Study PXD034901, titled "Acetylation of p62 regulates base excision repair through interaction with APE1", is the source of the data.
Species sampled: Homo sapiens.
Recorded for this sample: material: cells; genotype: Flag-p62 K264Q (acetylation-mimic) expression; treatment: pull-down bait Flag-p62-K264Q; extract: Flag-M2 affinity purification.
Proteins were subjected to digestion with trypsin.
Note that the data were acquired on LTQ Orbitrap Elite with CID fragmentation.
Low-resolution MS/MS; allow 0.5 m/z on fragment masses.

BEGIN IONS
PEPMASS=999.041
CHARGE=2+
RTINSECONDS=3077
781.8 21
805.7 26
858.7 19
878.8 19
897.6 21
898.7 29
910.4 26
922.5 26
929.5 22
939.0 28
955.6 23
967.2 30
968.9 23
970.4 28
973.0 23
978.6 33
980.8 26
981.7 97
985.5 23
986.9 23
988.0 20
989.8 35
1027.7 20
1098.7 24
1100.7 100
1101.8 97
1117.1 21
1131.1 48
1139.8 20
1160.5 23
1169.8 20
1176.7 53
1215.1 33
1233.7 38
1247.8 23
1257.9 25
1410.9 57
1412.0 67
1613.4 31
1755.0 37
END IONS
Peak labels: no assignments
Matches: unidentified
Observed mass: 1996.067 Da